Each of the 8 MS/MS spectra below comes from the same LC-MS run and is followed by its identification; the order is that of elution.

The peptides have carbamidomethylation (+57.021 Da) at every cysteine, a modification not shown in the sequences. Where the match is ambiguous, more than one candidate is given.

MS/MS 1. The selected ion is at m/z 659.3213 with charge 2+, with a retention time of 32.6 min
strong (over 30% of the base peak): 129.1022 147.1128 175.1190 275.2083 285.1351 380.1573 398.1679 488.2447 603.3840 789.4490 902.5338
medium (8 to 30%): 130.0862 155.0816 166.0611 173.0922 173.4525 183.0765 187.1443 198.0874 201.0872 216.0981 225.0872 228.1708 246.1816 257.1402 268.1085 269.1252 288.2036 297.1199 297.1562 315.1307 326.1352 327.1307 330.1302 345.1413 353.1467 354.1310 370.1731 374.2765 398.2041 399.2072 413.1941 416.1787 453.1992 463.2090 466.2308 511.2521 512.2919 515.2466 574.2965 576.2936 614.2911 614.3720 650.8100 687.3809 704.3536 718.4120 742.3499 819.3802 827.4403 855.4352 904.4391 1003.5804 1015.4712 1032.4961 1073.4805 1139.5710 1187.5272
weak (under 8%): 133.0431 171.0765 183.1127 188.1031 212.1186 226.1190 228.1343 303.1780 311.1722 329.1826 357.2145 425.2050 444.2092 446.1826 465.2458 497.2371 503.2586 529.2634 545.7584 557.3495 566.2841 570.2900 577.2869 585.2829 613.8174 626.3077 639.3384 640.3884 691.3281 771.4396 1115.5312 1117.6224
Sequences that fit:
1) LNDRDQLCQR: 0.99
Calculated monoisotopic mass: 1316.6255 Da; Matched intensity: 21%; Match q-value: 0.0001; Species: Fusobacterium nucleatum
Labelled peaks: {"175.1190": "y1", "303.1780": "y2", "463.2090": "y3", "576.2936": "y4", "704.3536": "y5", "819.3802": "y6", "488.2447": "y7(2+)", "545.7584": "y8(2+)", "228.1343": "b2", "614.2911": "b5", "742.3499": "b6", "855.4352": "b7", "1015.4712": "b8", "446.1826": "y3-17", "1073.4805": "y8-17", "1187.5272": "y9-17", "326.1352": "b3-17", "827.4403": "a7", "650.8100": "parent-17(2+)", "133.0431": "immonium C(cam)"}
Another precursor seems to contribute: EANTIADGTAVKK, 2+, precursor 659.36. Ions: y1 147.1128, b2 201.0872, y2 275.2083, b3 315.1307, y3 374.2765, b4 416.1787, b5 529.2634, y6 603.3840, y7 718.4120, y8 789.4490, y9 902.5338, y10 1003.5804, y11 1117.6224

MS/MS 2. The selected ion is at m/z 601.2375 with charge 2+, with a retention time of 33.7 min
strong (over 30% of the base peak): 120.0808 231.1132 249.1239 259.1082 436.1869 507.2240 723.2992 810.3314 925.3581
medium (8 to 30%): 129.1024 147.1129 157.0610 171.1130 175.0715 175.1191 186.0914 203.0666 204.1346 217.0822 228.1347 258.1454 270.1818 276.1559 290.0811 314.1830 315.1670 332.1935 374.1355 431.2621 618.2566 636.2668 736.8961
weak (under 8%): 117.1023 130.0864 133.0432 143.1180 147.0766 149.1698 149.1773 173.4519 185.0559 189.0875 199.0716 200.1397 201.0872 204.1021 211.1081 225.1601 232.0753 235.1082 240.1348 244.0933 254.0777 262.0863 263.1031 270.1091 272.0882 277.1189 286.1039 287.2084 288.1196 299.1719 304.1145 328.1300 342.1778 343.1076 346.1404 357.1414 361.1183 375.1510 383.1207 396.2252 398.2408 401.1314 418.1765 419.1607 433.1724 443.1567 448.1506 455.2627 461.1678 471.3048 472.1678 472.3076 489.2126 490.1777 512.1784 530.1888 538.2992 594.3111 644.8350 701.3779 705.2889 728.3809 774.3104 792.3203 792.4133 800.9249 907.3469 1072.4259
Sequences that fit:
1) EFDSSEACEK: 0.99
Calculated monoisotopic mass: 1200.4605 Da; Matched intensity: 62%; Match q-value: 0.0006; Species: Fusobacterium nucleatum
Labelled peaks: {"147.1129": "y1", "276.1559": "y2", "436.1869": "y3", "507.2240": "y4", "636.2668": "y5", "723.2992": "y6", "810.3314": "y7", "925.3581": "y8", "1072.4259": "y9", "277.1189": "b2", "129.1024": "y1-18", "130.0864": "y1-17", "258.1454": "y2-18", "418.1765": "y3-18", "419.1607": "y3-17", "489.2126": "y4-18", "618.2566": "y5-18", "705.2889": "y6-18", "792.3203": "y7-18", "907.3469": "y8-18", "259.1082": "b2-18", "374.1355": "b3-18", "461.1678": "b4-18", "249.1239": "a2", "147.0766": "int SS-28", "157.0610": "int SS-18", "175.0715": "int SS", "185.0559": "int DS-18", "189.0875": "int SE-28", "199.0716": "int SE-18", "201.0872": "int EA", "203.0666": "int DS", "217.0822": "int SE", "232.0753": "int AC", "235.1082": "int FD-28", "262.0863": "int CE-28", "263.1031": "int FD", "270.1091": "int SEA-18", "286.1039": "int SSE-18", "288.1196": "int SEA", "290.0811": "int CE", "304.1145": "int SSE", "343.1076": "int EAC-18", "361.1183": "int EAC", "375.1510": "int SSEA", "448.1506": "int SEAC", "120.0808": "immonium F", "133.0432": "immonium C(cam)"}

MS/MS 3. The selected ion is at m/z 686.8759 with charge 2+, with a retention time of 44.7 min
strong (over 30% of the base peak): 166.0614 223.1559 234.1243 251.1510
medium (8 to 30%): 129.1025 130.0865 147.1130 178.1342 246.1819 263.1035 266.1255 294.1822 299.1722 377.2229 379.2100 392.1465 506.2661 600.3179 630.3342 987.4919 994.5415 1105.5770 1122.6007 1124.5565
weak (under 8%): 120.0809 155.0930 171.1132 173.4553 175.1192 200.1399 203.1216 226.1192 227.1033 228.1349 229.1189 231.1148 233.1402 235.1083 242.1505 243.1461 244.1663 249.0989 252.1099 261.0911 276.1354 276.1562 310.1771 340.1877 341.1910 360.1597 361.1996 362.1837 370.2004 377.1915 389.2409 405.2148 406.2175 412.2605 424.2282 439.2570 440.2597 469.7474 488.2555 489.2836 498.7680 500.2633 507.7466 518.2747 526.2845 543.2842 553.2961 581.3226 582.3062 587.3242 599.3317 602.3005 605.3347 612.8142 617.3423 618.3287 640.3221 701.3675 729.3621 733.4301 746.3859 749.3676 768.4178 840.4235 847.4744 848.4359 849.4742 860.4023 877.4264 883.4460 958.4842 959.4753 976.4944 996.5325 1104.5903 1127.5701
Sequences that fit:
1) LHQFNKVEMVK: 0.99
Calculated monoisotopic mass: 1371.7333 Da; Matched intensity: 57%; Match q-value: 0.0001; Species: Fusobacterium nucleatum
Labelled peaks: {"147.1130": "y1", "246.1819": "y2", "377.2229": "y3", "506.2661": "y4", "605.3347": "y5", "733.4301": "y6", "847.4744": "y7", "994.5415": "y8", "1122.6007": "y9", "630.3342": "y10(2+)", "251.1510": "b2", "379.2100": "b3", "526.2845": "b4", "640.3221": "b5", "768.4178": "b6", "996.5325": "b8", "498.7680": "b8(2+)", "1127.5701": "b9", "129.1025": "y1-18", "130.0865": "y1-17", "488.2555": "y4-18", "587.3242": "y5-18", "1104.5903": "y9-18", "1105.5770": "y9-17", "553.2961": "y9-17(2+)", "233.1402": "b2-18", "361.1996": "b3-18", "362.1837": "b3-17", "849.4742": "b7-18", "223.1559": "a2", "203.1216": "int MV-28", "229.1189": "int VE", "231.1148": "int MV", "243.1461": "int NK", "261.0911": "int EM", "266.1255": "int HQ", "276.1354": "int QF", "360.1597": "int VEM", "489.2836": "int FNKV", "518.2747": "int QFNK", "120.0809": "immonium F"}

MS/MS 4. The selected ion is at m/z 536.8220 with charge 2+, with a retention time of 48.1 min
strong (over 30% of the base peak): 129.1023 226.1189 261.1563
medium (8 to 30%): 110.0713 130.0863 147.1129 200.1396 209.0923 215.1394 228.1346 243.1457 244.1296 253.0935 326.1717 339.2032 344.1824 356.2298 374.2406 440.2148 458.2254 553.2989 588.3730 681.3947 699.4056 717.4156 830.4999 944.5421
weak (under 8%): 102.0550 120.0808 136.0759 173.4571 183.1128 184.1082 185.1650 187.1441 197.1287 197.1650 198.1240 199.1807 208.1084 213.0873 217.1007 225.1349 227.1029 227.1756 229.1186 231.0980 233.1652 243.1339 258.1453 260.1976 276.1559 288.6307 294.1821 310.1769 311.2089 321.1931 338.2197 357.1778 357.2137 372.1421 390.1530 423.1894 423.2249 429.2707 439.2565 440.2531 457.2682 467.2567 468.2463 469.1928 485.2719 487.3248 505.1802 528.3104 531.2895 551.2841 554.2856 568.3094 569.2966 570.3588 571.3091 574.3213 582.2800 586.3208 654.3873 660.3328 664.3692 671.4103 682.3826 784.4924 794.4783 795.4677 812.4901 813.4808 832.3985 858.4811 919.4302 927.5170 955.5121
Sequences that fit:
1) KNIETLINK: 0.99
Calculated monoisotopic mass: 1071.6288 Da; Matched intensity: 73%; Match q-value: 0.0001; Species: Fusobacterium nucleatum
Labelled peaks: {"147.1129": "y1", "261.1563": "y2", "374.2406": "y3", "487.3248": "y4", "588.3730": "y5", "717.4156": "y6", "830.4999": "y7", "944.5421": "y8", "243.1457": "b2", "356.2298": "b3", "485.2719": "b4", "586.3208": "b5", "699.4056": "b6", "812.4901": "b7", "129.1023": "y1-18", "130.0863": "y1-17", "244.1296": "y2-17", "357.2137": "y3-17", "570.3588": "y5-18", "813.4808": "y7-17", "927.5170": "y8-17", "225.1349": "b2-18", "226.1189": "b2-17", "338.2197": "b3-18", "339.2032": "b3-17", "468.2463": "b4-17", "568.3094": "b5-18", "569.2966": "b5-17", "681.3947": "b6-18", "682.3826": "b6-17", "794.4783": "b7-18", "795.4677": "b7-17", "671.4103": "a6", "784.4924": "a7", "528.3104": "parent-17(2+)", "187.1441": "int TL-28", "197.1287": "int TL-18", "199.1807": "int LI-28", "200.1396": "int NI-28", "213.0873": "int ET-18", "215.1394": "int TL", "227.1756": "int LI", "228.1346": "int NI", "231.0980": "int ET", "243.1339": "int IE", "326.1717": "int IET-18", "344.1824": "int IET", "357.1778": "int NIE", "457.2682": "int IETL", "458.2254": "int NIET", "102.0550": "immonium E"}

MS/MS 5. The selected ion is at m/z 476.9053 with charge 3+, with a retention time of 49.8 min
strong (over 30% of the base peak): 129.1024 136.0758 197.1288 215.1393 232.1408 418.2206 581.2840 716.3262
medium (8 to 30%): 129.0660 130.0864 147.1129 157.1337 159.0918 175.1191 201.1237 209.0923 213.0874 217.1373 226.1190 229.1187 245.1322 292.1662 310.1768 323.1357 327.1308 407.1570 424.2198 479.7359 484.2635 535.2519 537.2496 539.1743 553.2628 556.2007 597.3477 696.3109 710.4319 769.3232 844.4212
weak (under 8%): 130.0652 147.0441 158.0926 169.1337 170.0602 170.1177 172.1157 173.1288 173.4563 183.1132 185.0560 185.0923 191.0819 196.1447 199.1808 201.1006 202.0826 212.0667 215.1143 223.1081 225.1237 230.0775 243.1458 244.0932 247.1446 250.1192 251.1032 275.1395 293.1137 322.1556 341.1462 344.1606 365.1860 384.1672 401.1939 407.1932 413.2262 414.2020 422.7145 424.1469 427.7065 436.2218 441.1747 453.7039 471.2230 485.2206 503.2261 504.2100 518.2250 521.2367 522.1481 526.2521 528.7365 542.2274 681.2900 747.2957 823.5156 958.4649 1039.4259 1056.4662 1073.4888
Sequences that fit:
1) EIIDNKYENYK: 0.99
Calculated monoisotopic mass: 1427.6933 Da; Matched intensity: 39%; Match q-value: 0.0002; Species: Fusobacterium nucleatum
Labelled peaks: {"147.1129": "y1", "310.1768": "y2", "424.2198": "y3", "553.2628": "y4", "716.3262": "y5", "844.4212": "y6", "422.7145": "y6(2+)", "958.4649": "y7", "479.7359": "y7(2+)", "1073.4888": "y8", "537.2496": "y8(2+)", "129.1024": "y1-18", "130.0864": "y1-17", "407.1932": "y3-17", "535.2519": "y4-18", "414.2020": "y6-17(2+)", "1056.4662": "y8-17", "528.7365": "y8-17(2+)", "225.1237": "b2-18", "215.1393": "a2", "407.1570": "int YEN", "521.2367": "int DNKY", "136.0758": "immonium Y"}
Another precursor seems to contribute: YKPDNNDYWGR, 3+, precursor 476.55. Ions: y1 175.1191, y2 232.1408, b2 292.1662, y3 418.2206, y4 581.2840, y5 696.3109, y8 1039.4259

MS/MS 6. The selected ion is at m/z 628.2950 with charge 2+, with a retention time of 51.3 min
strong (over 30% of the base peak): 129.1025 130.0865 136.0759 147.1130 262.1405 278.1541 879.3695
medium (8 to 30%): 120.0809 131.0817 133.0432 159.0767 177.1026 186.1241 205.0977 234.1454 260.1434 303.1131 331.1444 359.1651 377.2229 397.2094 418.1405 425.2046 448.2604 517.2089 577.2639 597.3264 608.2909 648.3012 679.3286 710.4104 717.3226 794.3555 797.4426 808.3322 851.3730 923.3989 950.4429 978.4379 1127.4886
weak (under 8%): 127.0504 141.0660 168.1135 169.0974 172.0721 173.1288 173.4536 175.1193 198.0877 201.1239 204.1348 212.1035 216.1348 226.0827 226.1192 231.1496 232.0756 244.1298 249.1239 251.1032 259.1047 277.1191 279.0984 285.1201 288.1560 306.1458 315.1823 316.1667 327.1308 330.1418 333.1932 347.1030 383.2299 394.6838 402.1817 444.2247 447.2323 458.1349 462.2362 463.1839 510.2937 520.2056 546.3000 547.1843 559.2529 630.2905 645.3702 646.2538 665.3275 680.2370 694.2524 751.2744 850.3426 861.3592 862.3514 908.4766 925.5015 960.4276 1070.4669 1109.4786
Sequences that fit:
1) KGFEDACAVMK: 0.99
Calculated monoisotopic mass: 1254.5737 Da; Matched intensity: 62%; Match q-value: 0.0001; Species: Fusobacterium nucleatum
Labelled peaks: {"147.1130": "y1", "278.1541": "y2", "377.2229": "y3", "448.2604": "y4", "608.2909": "y5", "679.3286": "y6", "794.3555": "y7", "923.3989": "y8", "1070.4669": "y9", "1127.4886": "y10", "186.1241": "b2", "333.1932": "b3", "462.2362": "b4", "577.2639": "b5", "648.3012": "b6", "808.3322": "b7", "879.3695": "b8", "978.4379": "b9", "1109.4786": "b10", "129.1025": "y1-18", "130.0865": "y1-17", "260.1434": "y2-18", "168.1135": "b2-18", "169.0974": "b2-17", "315.1823": "b3-18", "316.1667": "b3-17", "444.2247": "b4-18", "559.2529": "b5-18", "630.2905": "b6-18", "861.3592": "b8-18", "960.4276": "b9-18", "851.3730": "a8", "950.4429": "a9", "177.1026": "int GF-28", "205.0977": "int GF", "232.0756": "int AC", "249.1239": "int FE-28", "277.1191": "int FE", "303.1131": "int ACA", "331.1444": "int CAV", "347.1030": "int DAC", "402.1817": "int ACAV", "418.1405": "int DACA", "463.1839": "int FEDA", "120.0809": "immonium F", "133.0432": "immonium C(cam)"}

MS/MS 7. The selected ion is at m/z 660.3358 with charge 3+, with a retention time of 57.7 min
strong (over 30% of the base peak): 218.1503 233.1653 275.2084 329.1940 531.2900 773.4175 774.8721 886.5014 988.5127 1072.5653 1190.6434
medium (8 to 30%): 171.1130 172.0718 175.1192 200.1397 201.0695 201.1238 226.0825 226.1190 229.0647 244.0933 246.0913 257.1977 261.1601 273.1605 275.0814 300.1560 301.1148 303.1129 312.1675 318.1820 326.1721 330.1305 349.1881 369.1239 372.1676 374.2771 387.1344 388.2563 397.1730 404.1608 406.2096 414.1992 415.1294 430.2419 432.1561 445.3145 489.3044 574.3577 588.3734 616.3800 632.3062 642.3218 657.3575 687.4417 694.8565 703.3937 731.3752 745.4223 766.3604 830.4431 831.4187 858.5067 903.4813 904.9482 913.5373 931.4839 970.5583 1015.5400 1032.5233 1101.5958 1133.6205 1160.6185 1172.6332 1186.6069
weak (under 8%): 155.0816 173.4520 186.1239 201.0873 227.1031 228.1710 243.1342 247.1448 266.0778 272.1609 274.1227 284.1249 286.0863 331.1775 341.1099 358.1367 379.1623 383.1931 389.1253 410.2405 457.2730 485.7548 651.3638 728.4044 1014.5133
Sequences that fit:
1) GLFLCNNKEEAEEAVKK: 0.99
Calculated monoisotopic mass: 1977.9830 Da; Matched intensity: 19%; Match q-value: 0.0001; Species: Fusobacterium nucleatum
Labelled peaks: {"275.2084": "y2", "374.2771": "y3", "445.3145": "y4", "574.3577": "y5", "703.3937": "y6", "903.4813": "y8", "1032.5233": "y9", "1160.6185": "y10", "694.8565": "y12(2+)", "774.8721": "y13(2+)", "831.4187": "y14(2+)", "904.9482": "y15(2+)", "171.1130": "b2", "318.1820": "b3", "257.1977": "y2-18", "1014.5133": "y9-18", "766.3604": "y13-17(2+)"}
Another precursor seems to contribute: KGYGPEVVTGIAK, 2+, precursor 659.87. Ions: b2 186.1239, y2 218.1503, b3 349.1881, y4 388.2563, b4 406.2096, y5 489.3044, y6 588.3734, b6 632.3062, y7 687.4417, b7 731.3752, b8 830.4431, y9 913.5373, y10 970.5583, b10 988.5127, b11 1101.5958, y11 1133.6205, b12 1172.6332, y12 1190.6434

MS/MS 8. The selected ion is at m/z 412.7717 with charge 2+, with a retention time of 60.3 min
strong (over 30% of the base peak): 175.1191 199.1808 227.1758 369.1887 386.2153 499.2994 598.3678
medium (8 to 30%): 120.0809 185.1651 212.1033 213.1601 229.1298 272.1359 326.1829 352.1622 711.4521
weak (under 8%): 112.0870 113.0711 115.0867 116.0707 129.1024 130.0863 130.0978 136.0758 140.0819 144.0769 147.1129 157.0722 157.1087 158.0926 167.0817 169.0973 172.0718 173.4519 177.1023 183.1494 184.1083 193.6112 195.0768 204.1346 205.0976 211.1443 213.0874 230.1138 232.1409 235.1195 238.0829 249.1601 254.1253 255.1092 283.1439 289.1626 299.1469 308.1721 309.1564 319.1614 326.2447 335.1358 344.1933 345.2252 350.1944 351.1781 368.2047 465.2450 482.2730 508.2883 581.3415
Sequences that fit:
1) IIVIPNR: 0.99
Calculated monoisotopic mass: 823.5280 Da; Matched intensity: 80%; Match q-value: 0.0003; Species: Fusobacterium nucleatum
Labelled peaks: {"175.1191": "y1", "289.1626": "y2", "386.2153": "y3", "499.2994": "y4", "598.3678": "y5", "711.4521": "y6", "227.1758": "b2", "326.2447": "b3", "157.1087": "y1-18", "158.0926": "y1-17", "272.1359": "y2-17", "368.2047": "y3-18", "369.1887": "y3-17", "482.2730": "y4-17", "581.3415": "y5-17", "199.1808": "a2", "183.1494": "int IP-28", "184.1083": "int PN-28", "185.1651": "int IV-28", "211.1443": "int IP", "212.1033": "int PN", "213.1601": "int IV", "112.0870": "immonium R-17"}

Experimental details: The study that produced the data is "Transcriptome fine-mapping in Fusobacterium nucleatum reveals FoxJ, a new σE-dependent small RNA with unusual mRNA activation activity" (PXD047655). The sample was taken from Fusobacterium nucleatum subsp. nucleatum ATCC 23726. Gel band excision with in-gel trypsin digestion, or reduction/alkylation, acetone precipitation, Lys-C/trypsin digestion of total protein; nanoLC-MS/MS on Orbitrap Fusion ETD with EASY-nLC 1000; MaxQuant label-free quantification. Experimental condition: strain: ATCC 23726; material: cells; genome: NZ_CP028109.1. Peptides were generated by digestion with trypsin. Instrument: Orbitrap Fusion, HCD.